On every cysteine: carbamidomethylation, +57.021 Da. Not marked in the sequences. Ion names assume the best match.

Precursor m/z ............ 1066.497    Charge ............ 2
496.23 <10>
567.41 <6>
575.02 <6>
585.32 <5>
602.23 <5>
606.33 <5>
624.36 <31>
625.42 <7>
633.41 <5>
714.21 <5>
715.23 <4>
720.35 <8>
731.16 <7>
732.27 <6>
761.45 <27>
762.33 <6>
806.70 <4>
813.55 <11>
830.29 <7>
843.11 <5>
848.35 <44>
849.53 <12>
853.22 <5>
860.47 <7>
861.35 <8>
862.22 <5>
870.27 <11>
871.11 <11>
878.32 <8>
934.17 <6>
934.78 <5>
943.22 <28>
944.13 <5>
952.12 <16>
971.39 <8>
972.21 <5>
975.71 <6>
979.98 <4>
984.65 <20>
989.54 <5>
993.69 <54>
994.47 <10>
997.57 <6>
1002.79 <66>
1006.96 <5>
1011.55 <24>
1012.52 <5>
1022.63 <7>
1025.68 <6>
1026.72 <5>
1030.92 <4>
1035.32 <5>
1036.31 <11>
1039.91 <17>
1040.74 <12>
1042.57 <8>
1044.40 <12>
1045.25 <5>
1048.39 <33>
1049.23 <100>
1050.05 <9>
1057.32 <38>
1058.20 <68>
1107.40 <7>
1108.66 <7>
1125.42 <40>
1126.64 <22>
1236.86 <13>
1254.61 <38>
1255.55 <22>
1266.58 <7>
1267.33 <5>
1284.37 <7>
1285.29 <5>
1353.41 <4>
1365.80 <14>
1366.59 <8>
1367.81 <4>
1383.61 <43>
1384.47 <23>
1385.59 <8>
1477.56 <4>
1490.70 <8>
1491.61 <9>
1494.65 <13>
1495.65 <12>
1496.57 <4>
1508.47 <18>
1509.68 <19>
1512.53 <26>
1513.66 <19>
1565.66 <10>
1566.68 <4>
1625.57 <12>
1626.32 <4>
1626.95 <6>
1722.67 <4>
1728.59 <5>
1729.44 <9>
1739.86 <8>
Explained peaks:
567.41 y4
624.36 y5
761.45 y6
848.35 y7
1011.55 y8
1125.42 y9
1254.61 y10
1383.61 y11
1512.53 y12
1625.57 y13
813.55 y13 2+
1739.86 y14
870.27 y14 2+
952.12 y15 2+
1002.79 y16 2+
1030.92 y17 2+
878.32 b8
1284.37 b11
1508.47 b13
1565.66 b14
1728.59 b15
606.33 y5-H2O
1494.65 y12-H2O
1722.67 y14-NH3
602.23 b6-H2O
860.47 b8-H2O
861.35 b8-NH3
989.54 b9-H2O
1266.58 b11-H2O
1353.41 b12-H2O
1490.70 b13-H2O
1491.61 b13-NH3
993.69 b17 2+ or y16-H2O 2+
1057.32 precursor-H2O 2+
625.42 y5 isotope
762.33 y6 isotope
849.53 y7 isotope
862.22 b8-NH3 isotope
1012.52 y8 isotope
1255.55 y10 isotope
1285.29 b11 isotope
1384.47 y11 isotope
1495.65 y12-H2O isotope
1513.66 y12 isotope
1566.68 b14 isotope
Possible peptides:
* AGTYNLEEENYSHGYRTK: firm
Modified residues: none
Elemental formula: C92H134N26O33
Matched intensity: 54%
Bonds covered: 15 of 17
Source protein: Lipoprotein, FMN-binding protein (lp_1070, F9UMN8)
Organism: Lactiplantibacillus plantarum

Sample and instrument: Derived from Lactiplantibacillus plantarum WCFS1. Culture supernatant proteins TCA-precipitated, SDS-PAGE, five gel slices per sample, in-gel trypsin digestion, C18 cleanup, nanoLC (EASY-nLC) on LTQ Orbitrap XL, label-free quantitation. Recorded for this sample: strain: WCFS1; material: culture supernatant proteins; medium: chemically defined medium; extract: TCA precipitation, SDS-PAGE gel slices; genotype: lgt deletion mutant; fraction: gel slice 5. Proteolysis was carried out with trypsin. The method of fragmentation was CID. Expect fragment mass errors of up to 0.5 m/z.